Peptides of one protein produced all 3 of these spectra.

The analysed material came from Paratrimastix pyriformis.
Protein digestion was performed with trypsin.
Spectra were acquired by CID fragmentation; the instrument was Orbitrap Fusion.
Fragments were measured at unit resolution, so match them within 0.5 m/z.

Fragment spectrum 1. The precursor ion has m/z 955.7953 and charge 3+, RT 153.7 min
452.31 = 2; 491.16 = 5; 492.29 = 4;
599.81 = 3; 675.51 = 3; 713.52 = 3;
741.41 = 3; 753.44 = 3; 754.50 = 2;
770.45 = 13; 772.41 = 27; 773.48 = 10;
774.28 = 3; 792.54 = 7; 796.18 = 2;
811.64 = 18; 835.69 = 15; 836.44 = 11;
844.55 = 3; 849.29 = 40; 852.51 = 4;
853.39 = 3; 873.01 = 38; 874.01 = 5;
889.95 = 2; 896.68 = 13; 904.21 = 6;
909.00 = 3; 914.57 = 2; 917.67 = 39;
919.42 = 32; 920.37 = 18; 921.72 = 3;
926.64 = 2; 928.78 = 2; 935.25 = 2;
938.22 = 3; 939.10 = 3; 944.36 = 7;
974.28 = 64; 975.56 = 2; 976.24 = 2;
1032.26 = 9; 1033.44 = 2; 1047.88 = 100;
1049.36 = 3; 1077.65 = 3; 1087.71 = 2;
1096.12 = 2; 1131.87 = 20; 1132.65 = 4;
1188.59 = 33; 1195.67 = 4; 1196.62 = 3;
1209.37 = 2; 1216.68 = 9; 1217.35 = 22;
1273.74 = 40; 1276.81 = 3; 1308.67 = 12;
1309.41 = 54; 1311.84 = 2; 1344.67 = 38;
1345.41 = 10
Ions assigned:
| m/z | ion |
|---|---|
| 491.16 | y5 |
| 772.41 | y8 +PAL |
| 919.42 | y9 +F |
| 1032.26 | y10 +I |
| 1195.67 | y11 +Y |
| 753.44 | b5 |
| 852.51 | b6 +V |
| 770.45 | b12++ |
| 835.69 | b13++ +M |
| 917.67 | b14++ +Y |
| 974.28 | b15++ +I |
| 1047.88 | b16++ +F |
| 1096.12 | b17++ +P |
| 1131.87 | b18++ +A |
| 1216.68 | b20++ +LG |
| 1308.67 | b22++ +LA |
| 773.48 | y8 isotope |
| 920.37 | y9 isotope |
| 1033.44 | y10 isotope |
| 1196.62 | y11 isotope |
Candidate sequences: {"[TMT6plex]-DGHTLVGNQC[Carbamidomethyl]NNMYIFPALGLAAC[Carbamidomethyl]": 0.99}

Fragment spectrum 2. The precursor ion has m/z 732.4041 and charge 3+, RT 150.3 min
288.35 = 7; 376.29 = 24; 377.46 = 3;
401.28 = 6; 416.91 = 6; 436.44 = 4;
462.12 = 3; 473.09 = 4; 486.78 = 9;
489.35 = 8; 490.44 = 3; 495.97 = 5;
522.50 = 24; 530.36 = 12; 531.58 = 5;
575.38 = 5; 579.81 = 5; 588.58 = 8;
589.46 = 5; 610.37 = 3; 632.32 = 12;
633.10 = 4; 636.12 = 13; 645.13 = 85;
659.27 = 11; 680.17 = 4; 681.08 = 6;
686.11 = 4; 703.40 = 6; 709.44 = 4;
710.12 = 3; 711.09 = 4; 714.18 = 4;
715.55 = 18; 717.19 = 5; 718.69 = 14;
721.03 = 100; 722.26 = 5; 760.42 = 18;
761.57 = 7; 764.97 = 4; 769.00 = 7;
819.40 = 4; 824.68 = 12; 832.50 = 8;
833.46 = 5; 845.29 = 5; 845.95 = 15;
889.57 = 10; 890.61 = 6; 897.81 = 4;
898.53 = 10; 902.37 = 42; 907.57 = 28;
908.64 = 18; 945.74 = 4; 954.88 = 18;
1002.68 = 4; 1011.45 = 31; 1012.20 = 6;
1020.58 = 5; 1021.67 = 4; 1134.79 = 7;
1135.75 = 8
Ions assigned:
| m/z | ion |
|---|---|
| 401.28 | y3 +ILR |
| 530.36 | y4 +E |
| 659.27 | y5 +E |
| 760.42 | y6 +T |
| 907.57 | y7 +F |
| 1020.58 | y8 +L |
| 1134.79 | y9 +N |
| 575.38 | b3 +[TMT6plex]-TMI |
| 632.32 | b4 +G |
| 832.50 | b6 +VT |
| 645.13 | b11++ |
| 718.69 | b12++ +F |
| 769.00 | b13++ +T |
| 954.88 | b16++ +EEI |
| 1011.45 | b17++ +L |
| 522.50 | b9-H2O++ |
| 636.12 | b11-H2O++ |
| 824.68 | b14-H2O++ |
| 761.57 | y6 isotope |
| 908.64 | y7 isotope |
| 1021.67 | y8 isotope |
Candidate sequences: {"[TMT6plex]-TMIGVTGTANLFTEEILR": 0.99}

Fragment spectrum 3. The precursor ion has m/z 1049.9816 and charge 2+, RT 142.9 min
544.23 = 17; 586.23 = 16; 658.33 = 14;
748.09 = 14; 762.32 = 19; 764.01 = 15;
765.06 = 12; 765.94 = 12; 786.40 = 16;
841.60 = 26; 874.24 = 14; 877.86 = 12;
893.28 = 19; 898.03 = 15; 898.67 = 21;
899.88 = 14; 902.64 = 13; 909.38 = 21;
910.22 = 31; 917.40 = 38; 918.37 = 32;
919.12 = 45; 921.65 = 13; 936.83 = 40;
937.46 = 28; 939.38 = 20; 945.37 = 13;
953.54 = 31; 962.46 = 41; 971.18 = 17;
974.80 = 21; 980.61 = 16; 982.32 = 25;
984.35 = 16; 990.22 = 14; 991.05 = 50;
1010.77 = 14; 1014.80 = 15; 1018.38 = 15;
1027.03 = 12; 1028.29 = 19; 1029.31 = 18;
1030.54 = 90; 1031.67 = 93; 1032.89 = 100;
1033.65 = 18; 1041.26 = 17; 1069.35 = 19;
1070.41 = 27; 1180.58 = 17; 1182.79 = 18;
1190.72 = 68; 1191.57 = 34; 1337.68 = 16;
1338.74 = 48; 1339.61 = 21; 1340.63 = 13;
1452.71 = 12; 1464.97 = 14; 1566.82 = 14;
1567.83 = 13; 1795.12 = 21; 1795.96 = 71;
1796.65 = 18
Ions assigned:
| m/z | ion |
|---|---|
| 762.32 | y7 |
| 909.38 | y8 +F |
| 1069.35 | y9 +C[Carbamidomethyl] |
| 544.23 | b2 +[TMT6plex]-WQ |
| 658.33 | b3 +N |
| 786.40 | b4 +Q |
| 917.40 | b5 +M |
| 1030.54 | b6 +L |
| 1190.72 | b7 +C[Carbamidomethyl] |
| 1337.68 | b8 +F |
| 1566.82 | b10 +ND |
| 1041.26 | precursor-H2O++ |
| 1191.57 | b7 isotope |
| 1567.83 | b10 isotope |
Candidate sequences: {"[TMT6plex]-WQNQMLC[Carbamidomethyl]FNDDIQGT": 0.99}

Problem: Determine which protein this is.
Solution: Malic enzyme (PAPYR_8487, A0ABQ8UD51).

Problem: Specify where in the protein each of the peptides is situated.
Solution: WQNQMLCFNDDIQGT (190-204), TMIGVTGTANLFTEEILR (309-326), DGHTLVGNQCNNMYIFPALGLAAC (376-399).

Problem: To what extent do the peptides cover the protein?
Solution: The protein has 487 residues and they cover 57 of them (12%).